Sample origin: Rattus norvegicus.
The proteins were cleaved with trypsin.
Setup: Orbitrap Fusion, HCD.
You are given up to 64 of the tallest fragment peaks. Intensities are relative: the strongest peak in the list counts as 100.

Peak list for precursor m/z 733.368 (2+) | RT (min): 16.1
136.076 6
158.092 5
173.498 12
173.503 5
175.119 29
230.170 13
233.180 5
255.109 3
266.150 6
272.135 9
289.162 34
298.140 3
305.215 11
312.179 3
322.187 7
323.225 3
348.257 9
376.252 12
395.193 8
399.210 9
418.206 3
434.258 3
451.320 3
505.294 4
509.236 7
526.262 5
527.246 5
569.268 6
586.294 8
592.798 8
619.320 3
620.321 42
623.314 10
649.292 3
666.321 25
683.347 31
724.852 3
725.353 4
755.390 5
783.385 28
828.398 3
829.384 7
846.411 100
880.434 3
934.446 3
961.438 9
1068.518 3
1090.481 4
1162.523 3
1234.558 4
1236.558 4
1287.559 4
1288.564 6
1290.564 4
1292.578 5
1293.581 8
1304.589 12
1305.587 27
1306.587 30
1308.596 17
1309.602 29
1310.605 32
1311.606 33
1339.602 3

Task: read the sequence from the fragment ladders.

Precursor m/z 733.368 at 2+ works out to 1464.721 Da neutral mass.

Stepping through the y ions from the C-terminus, beginning from water plus a proton (19.018):
y1 175.119: +156.101 = R
y2 289.162: +114.043 = N
y3 418.206: +129.044 = E
y5 586.294: +168.088 = perhaps A + P (order unknown)
y6 683.347: +97.053 = P
y7 846.411: +163.064 = Y
y8 961.438: +115.027 = D
y9 1090.481: +129.043 = E
Mass difference, last y ion to MH+: 375.25 = A with the terminal +304.21

Reading the b ions from the N-terminus, with a proton (1.007) as the start:
b1 376.252: +375.245 = A with the terminal +304.21
b2 505.294: +129.042 = E
b3 620.321: +115.027 = D
b4 783.385: +163.064 = Y
b5 880.434: +97.049 = P

These steps get as far as [TMTpro]-AEDYP[gap 168.088]ENR, leaving the gaps open.

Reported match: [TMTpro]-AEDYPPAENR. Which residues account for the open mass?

PA weighs 168.090, for the gap of 168.088.
Its calculated mass is 1464.717 Da, and the precursor gives 1464.721.

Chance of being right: 0.99
Interpreted peaks:
136.076: imm Y
158.092: y1-NH3
175.119: y1
266.150: PPA internal
272.135: y2-NH3
289.162: y2
298.140: PAE internal
305.215: tag ion
348.257: a1
376.252: b1
395.193: PPAE internal
418.206: y3
505.294: b2
509.236: PPAEN internal
569.268: y5-NH3
586.294: y5
620.321: b3
666.321: y6-NH3
683.347: y6
724.852: parent-NH3++
725.353: parent-NH3++ 13C
755.390: a4
783.385: b4
828.398: y7-H2O
829.384: y7-NH3
846.411: y7
880.434: b5
961.438: y8
1090.481: y9